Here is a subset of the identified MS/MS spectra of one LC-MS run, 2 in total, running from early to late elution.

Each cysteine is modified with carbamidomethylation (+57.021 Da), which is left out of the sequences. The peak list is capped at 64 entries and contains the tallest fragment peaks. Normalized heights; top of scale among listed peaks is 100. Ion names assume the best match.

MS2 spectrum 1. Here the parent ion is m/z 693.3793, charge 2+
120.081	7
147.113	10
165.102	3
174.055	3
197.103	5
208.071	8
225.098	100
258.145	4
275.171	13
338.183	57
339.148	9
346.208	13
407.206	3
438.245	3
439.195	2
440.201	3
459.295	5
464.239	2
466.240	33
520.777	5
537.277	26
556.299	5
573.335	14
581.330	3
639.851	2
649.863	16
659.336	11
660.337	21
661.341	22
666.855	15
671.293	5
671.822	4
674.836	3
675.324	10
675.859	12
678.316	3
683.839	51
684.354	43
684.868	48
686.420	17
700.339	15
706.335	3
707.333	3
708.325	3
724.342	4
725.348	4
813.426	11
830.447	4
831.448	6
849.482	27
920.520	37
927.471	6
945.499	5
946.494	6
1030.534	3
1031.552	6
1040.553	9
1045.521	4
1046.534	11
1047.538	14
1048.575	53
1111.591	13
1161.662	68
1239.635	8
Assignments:
147.113 y1 +K
275.171 y2 +Q
346.208 y3 +A
459.295 y4 +L
573.335 y5 +N
686.420 y6 +L
849.482 y7 +Y
920.520 y8 +A
1048.575 y9 +Q
1161.662 y10 +L
581.330 y10^2
649.863 y11^2 +H
225.098 b2 +SH
338.183 b3 +L
466.240 b4 +Q
537.277 b5 +A
700.339 b6 +Y
813.426 b7 +L
927.471 b8 +N
464.239 b8^2
1040.553 b9 +L
520.777 b9^2
1111.591 b10 +A
556.299 b10^2
1239.635 b11 +Q
258.145 y2-NH3
1031.552 y9-NH3
197.103 a2
438.245 a4
684.868 p-NH3^2
Proposed sequence: SHLQAYLNLAQK
Match confidence: 0.99
Formula: C62H100N18O18

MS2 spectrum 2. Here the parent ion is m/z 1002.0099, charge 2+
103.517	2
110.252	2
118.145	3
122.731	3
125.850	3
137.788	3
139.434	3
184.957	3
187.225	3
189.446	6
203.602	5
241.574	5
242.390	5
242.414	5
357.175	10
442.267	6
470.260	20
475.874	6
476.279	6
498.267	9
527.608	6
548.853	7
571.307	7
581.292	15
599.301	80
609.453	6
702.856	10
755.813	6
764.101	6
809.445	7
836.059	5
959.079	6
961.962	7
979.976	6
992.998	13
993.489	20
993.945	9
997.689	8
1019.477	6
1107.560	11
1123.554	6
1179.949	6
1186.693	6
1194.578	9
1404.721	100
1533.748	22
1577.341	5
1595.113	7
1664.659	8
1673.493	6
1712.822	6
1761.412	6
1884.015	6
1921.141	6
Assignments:
476.279 y4
1107.560 y10
1194.578 y11 +S
1404.721 y13 +PL
702.856 y13^2
1533.748 y14 +E
357.175 b4
470.260 b5 +L
599.301 b6 +E
809.445 b8 +PL
581.292 b6-H2O
442.267 a5
571.307 a6
992.998 p-H2O^2
993.489 p-NH3^2
Proposed sequence: TPSALEPLSSSTLQDSLEK
Match confidence: 0.90
Formula: C85H143N21O34

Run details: Sample details: run type: standard. Fragmentation used: HCD. These are synthetic peptides, not a digest.